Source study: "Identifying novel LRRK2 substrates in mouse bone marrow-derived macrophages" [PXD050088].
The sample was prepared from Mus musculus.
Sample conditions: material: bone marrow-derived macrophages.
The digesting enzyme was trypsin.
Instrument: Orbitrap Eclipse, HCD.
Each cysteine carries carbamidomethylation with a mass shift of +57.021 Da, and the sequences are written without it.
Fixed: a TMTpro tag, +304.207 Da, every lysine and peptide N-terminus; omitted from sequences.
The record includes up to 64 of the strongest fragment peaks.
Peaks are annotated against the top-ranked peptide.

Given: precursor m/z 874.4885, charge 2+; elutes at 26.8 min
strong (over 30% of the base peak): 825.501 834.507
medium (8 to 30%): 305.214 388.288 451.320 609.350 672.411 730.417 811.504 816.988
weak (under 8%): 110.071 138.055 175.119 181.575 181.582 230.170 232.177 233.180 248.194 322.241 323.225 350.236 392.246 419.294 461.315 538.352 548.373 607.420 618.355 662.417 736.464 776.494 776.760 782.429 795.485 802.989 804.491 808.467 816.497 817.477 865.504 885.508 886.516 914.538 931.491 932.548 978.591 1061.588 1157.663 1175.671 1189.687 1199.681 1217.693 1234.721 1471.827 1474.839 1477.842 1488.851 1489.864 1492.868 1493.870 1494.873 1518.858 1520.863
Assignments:
451.320,y1
607.420,y2
736.464,y3
865.504,y4
978.591,y5
461.315,b1
1189.687,y7-H3PO4
672.411,b3-H3PO4
914.538,b5-H3PO4
1199.681,b7-H3PO4
825.501,precursor-H3PO4^2+
305.214,intact tag
Sequence: RQT(ph)IEERK, firm
PTMs: phosphorylation on T3 | Molecular formula: C59[13C]14H129N18[15N]4O24P | Theoretical neutral mass: 1746.9639 Da | Protein: Eukaryotic translation initiation factor 3 subunit A (Eif3a, P23116) | Organism: Mus musculus